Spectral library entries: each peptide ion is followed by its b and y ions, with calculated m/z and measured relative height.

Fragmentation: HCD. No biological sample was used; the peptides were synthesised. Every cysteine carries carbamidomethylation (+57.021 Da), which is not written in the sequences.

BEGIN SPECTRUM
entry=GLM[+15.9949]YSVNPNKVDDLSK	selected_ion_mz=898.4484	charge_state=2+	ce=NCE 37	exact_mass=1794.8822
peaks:
147.113 30 "y1"
171.113 61 "b2"
234.145 70 "y2"
318.148 79 "b3"
347.229 27 "y3"
462.256 28 "y4"
481.212 4 "b4"
508.275 10 "y9^2+"
565.296 7 "y10^2+"
568.244 12 "b5"
577.283 39 "y5"
658.346 7 "y12^2+"
676.351 38 "y6"
739.878 5 "y13^2+"
804.446 21 "y7"
918.489 13 "y8"
1015.542 100 "y9"
1129.585 42 "y10"
1228.653 19 "y11"
1315.685 26 "y12"
1478.749 12 "y13"
END SPECTRUM

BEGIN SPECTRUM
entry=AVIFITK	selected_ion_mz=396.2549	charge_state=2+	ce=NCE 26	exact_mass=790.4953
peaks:
147.113 7 "y1"
171.113 37 "b2"
248.160 37 "y2"
284.197 3 "b3"
311.202 4 "y5^2+"
360.736 1 "y6^2+"
361.245 24 "y3"
431.265 1 "b4"
508.313 43 "y4"
621.397 100 "y5"
720.465 5 "y6"
END SPECTRUM

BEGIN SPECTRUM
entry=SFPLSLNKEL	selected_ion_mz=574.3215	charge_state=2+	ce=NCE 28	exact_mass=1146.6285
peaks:
132.102 4 "y1"
235.108 10 "b2"
261.145 1 "y2"
332.160 3 "b3"
389.239 2 "y3"
457.271 100 "y8^2+"
503.282 4 "y4"
530.805 2 "y9^2+"
616.366 3 "y5"
703.398 23 "y6"
816.483 8 "y7"
913.535 31 "y8"
1016.541 2 "b9"
END SPECTRUM

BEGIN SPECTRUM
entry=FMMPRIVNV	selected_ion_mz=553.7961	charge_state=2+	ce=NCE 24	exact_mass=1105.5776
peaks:
118.086 5 "y1"
232.129 17 "y2"
279.116 75 "b2"
331.198 2 "y3"
349.221 2 "y6^2+"
410.157 12 "b3"
414.742 16 "y7^2+"
438.235 1 "b7^2+"
480.262 3 "y8^2+"
495.257 9 "b8^2+"
600.383 2 "y5"
663.311 1 "b5"
697.436 100 "y6"
776.395 4 "b6"
828.476 94 "y7"
875.463 28 "b7"
959.516 12 "y8"
989.506 12 "b8"
END SPECTRUM

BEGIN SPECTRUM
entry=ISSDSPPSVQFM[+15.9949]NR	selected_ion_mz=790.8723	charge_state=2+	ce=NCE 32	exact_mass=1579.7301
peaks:
175.119 2 "y1"
201.123 9 "b2"
288.155 1 "b3"
289.162 2 "y2"
403.182 4 "b4"
436.197 4 "y3"
490.214 4 "b5"
497.742 15 "y8^2+"
546.269 100 "y9^2+"
583.266 9 "y4"
587.267 2 "b6"
589.785 4 "y10^2+"
711.324 15 "y5"
810.393 6 "y6"
897.425 8 "y7"
994.477 38 "y8"
1091.530 39 "y9"
1178.562 8 "y10"
1293.589 3 "y11"
1380.621 3 "y12"
1467.653 2 "y13"
END SPECTRUM

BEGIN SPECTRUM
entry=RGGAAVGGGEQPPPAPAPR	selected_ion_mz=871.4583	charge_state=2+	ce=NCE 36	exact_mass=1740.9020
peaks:
272.172 25 "y2"
440.262 38 "y4"
519.260 12 "b12^2+"
705.404 25 "y7"
784.402 25 "b18^2+"
802.457 75 "y8"
812.401 62 "b10"
930.516 38 "y9"
940.460 100 "b11"
1230.623 38 "y13"
1231.618 25 "b14"
1302.655 38 "b15"
1329.691 12 "y14"
1585.808 25 "y18"
END SPECTRUM

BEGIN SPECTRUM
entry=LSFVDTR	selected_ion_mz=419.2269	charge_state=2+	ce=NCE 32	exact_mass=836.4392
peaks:
175.119 8 "y1"
201.123 11 "b2"
276.167 100 "y2"
391.194 17 "y3"
490.262 21 "y4"
637.330 45 "y5"
724.362 61 "y6"
END SPECTRUM

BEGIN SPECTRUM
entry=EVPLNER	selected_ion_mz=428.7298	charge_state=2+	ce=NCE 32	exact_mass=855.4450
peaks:
175.119 29 "y1"
229.118 3 "b2"
304.162 5 "y2"
314.674 55 "y5^2+"
418.204 40 "y3"
531.289 51 "y4"
628.341 100 "y5"
END SPECTRUM

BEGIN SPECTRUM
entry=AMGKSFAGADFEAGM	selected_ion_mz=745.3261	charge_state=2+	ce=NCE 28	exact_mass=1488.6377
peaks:
150.058 97 "y1"
203.085 24 "b2"
207.080 100 "y2"
260.106 6 "b3"
278.117 63 "y3"
388.201 12 "b4"
407.159 14 "y4"
468.716 36 "b10^2+"
475.233 9 "b5"
542.250 21 "b11^2+"
554.228 8 "y5"
606.771 47 "b12^2+"
622.302 29 "b6"
642.290 14 "b13^2+"
644.287 7 "y13^2+"
669.255 5 "y6"
670.801 8 "b14^2+"
693.339 44 "b7"
750.360 18 "b8"
797.313 8 "y8"
821.397 45 "b9"
868.351 11 "y9"
936.424 93 "b10"
1083.493 35 "b11"
1212.535 54 "b12"
1283.573 22 "b13"
1287.567 20 "y13"
1340.594 11 "b14"
END SPECTRUM

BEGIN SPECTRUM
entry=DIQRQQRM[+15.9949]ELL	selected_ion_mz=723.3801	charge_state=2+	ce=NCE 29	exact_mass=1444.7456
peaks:
229.118 8 "b2"
245.186 15 "y2"
463.252 23 "b7^2+"
513.278 15 "b4"
601.291 31 "b9^2+"
657.833 23 "b10^2+"
665.867 100 "y10^2+"
677.365 8 "y5"
END SPECTRUM

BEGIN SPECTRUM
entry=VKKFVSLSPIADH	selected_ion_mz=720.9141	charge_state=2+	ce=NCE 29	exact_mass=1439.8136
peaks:
156.077 80 "y1"
228.171 46 "b2"
271.104 40 "y2"
342.141 39 "y3"
356.266 23 "b3"
455.225 4 "y4"
503.334 46 "b4"
552.278 72 "y5"
602.402 35 "b5"
607.332 100 "y11^2+"
639.310 49 "y6"
643.379 3 "b12^2+"
671.380 30 "y12^2+"
689.434 9 "b6"
752.394 20 "y7"
802.519 16 "b7"
839.426 85 "y8"
889.551 16 "b8"
938.494 57 "y9"
986.603 1 "b9"
1085.563 72 "y10"
1099.687 7 "b10"
1170.724 7 "b11"
1213.658 31 "y11"
1285.751 20 "b12"
END SPECTRUM